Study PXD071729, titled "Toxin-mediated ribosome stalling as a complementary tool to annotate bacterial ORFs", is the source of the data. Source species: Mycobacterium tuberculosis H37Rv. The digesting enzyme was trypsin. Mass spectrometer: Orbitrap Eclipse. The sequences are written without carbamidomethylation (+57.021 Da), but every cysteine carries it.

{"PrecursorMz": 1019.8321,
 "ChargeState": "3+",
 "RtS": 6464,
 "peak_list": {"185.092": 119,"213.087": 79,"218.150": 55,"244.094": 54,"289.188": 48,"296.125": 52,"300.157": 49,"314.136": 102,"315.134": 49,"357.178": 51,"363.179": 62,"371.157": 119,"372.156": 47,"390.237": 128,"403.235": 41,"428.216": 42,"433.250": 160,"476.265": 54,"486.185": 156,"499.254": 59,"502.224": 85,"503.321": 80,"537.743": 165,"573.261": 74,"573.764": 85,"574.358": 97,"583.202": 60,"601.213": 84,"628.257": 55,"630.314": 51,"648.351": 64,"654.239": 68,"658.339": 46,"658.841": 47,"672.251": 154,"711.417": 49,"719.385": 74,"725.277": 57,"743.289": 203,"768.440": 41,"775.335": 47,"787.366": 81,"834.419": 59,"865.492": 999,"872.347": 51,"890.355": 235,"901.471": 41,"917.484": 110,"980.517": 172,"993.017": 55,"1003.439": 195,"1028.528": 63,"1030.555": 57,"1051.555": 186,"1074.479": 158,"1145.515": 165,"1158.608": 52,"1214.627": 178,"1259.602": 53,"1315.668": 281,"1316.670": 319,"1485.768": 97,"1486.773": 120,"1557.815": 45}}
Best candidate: DPTGDDAAFLAALDQAGITYADPGHAITAAK (80%); or PDTGDDAAFLAALDQAGITYADPGHAITAAK (15%)
Two adjacent residues could be the other way round.
Marked peaks (best match): 218.150 -> y(2), 289.188 -> y(3), 390.237 -> y(4), 503.321 -> y(5), 574.358 -> y(6), 711.417 -> y(7), 768.440 -> y(8), 865.492 -> y(9), 433.250 -> y(9)²⁺, 980.517 -> y(10), 1051.555 -> y(11), 1214.627 -> y(12), 1315.668 -> y(13), 658.339 -> y(13)²⁺, 1485.768 -> y(15), 213.087 -> b(2), 314.136 -> b(3), 371.157 -> b(4), 486.185 -> b(5), 601.213 -> b(6), 672.251 -> b(7), 743.289 -> b(8), 890.355 -> b(9), 1003.439 -> b(10), 1074.479 -> b(11), 1145.515 -> b(12), 834.419 -> y(17)-NH3²⁺, 296.125 -> b(3)-H2O, 583.202 -> b(6)-H2O, 654.239 -> b(7)-H2O, 725.277 -> b(8)-H2O, 872.347 -> b(9)-H2O, 185.092 -> a(2), 244.094 -> int DQ, 300.157 -> int ALD, 357.178 -> int LDQ, 363.179 -> int PGHA, 403.235 -> int AAFL, 428.216 -> int ALDQ, 476.265 -> int PGHAI, 658.841 -> y(13)²⁺ 13C, 1316.670 -> y(13) 13C, 1486.773 -> y(15) 13C